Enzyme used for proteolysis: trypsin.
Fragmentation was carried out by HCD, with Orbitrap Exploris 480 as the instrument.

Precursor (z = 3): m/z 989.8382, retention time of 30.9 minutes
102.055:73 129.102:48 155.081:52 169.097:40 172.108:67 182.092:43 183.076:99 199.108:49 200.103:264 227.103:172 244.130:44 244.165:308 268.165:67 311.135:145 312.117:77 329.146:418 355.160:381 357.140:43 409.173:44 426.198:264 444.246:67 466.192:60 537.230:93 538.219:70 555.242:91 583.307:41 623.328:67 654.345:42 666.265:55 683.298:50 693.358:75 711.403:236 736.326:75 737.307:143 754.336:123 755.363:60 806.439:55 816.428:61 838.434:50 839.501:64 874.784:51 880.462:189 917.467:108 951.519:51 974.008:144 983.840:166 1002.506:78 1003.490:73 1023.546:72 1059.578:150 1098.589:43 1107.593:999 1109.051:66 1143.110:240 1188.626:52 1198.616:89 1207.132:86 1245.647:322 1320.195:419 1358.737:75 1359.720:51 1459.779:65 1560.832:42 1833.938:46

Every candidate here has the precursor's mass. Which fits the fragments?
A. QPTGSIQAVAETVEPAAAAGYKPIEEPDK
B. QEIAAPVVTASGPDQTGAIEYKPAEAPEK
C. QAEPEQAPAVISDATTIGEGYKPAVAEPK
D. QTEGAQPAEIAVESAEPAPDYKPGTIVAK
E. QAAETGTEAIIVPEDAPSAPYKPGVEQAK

C (QAEPEQAPAVISDATTIGEGYKPAVAEPK). The b and y ion matches total 0 for A, 2 for B, 26 for C, 0 for D and 1 for E.

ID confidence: near certain
Matched peaks:
1107.593	y22(2+)
1320.195	y26(2+)
329.146	b3
355.160	internal PEQ
1245.647	y12
244.165	y2
200.103	b2
426.198	b4
1143.110	y23(2+)
711.403	y7
880.462	y26(3+)
227.103	internal EP
983.840	prec-H2O(3+)
1059.578	y10
311.135	b3-H2O
974.008	y19(2+)
737.307	b7-NH3
754.336	b7
917.467	y18(2+)
183.076	b2-NH3
537.230	b5-H2O
555.242	b5
1198.616	y24-NH3(2+)
1207.132	y24(2+)
312.117	b3-NH3
736.326	b7-H2O
1358.737	y13
1003.490	b10-H2O
102.055	imm E
1023.546	y20(2+)
538.219	b5-NH3
172.108	a2
623.328	y12(2+)
268.165	internal PAV
444.246	y4
1459.779	y14
839.501	y8
816.428	y16(2+)
1188.626	y11
683.298	b6
199.108	internal EP-CO
129.102	y1-H2O
1833.938	y18
409.173	b4-NH3
182.092	b2-H2O
1098.589	y22-H2O(2+)
1560.832	y15
583.307	internal PAVISD
169.097	internal AP